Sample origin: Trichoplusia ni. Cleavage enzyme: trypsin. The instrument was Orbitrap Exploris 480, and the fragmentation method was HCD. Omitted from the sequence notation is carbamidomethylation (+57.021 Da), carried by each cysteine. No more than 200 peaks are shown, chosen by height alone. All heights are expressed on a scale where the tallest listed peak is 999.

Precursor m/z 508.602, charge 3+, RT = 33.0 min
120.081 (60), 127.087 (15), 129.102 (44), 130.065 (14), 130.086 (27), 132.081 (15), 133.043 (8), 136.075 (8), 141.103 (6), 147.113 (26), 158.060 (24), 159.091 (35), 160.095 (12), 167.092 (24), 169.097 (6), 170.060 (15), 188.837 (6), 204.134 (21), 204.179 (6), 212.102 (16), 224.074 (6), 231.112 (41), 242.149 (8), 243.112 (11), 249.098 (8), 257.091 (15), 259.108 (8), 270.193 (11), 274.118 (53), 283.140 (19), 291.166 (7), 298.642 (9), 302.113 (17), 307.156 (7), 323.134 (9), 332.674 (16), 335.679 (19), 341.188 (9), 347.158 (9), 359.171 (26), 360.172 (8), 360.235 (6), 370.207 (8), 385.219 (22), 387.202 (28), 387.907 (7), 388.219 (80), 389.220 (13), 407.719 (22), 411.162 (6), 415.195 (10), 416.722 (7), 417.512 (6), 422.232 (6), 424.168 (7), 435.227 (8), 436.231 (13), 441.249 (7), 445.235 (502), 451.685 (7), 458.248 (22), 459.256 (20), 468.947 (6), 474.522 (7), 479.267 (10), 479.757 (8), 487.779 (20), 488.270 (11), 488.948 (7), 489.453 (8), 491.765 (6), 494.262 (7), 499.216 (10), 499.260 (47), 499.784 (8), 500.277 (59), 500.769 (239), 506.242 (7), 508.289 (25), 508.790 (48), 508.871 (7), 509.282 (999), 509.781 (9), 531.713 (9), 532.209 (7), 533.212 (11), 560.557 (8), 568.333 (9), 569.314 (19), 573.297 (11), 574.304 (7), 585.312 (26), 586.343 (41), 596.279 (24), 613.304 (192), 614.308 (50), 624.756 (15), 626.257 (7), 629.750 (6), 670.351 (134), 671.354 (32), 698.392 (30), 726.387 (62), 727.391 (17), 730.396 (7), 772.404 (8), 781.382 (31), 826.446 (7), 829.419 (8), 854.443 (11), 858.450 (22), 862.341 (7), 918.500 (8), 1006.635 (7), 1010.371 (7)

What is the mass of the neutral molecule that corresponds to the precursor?
A neutral mass of 1522.784 Da follows from (m/z − 1.00728) × 3.

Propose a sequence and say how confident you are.
RLDNNIQPNAPSGK
ID confidence: 0.99

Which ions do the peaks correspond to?
b2-NH3^2+ 127.087, y1-H2O 129.102, y1-NH3 130.086, y1 147.113, y2 204.134, b2 270.193, internal-PNA 283.140, y3 291.166, b5-NH3^2+ 298.642, b5^2+ 307.156, y7^2+ 335.679, y4-H2O 370.207, b3 385.219, y4 388.219, y4 isotope 389.220, y5-H2O 441.249, b4 499.260, y6 573.297, y6 isotope 574.304, a5 585.312, b5-NH3 596.279, b5 613.304, b5 isotope 614.308, y7 670.351, y7 isotope 671.354, a6 698.392, b6 726.387, b6 isotope 727.391, y8-NH3 781.382, a7 826.446, b7 854.443

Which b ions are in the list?
b2, b3, b4, b5, b6 and b7.

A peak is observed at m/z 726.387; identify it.
That peak, m/z 726.387, is b6: the first 6 residues (RLDNNI), charge 1+.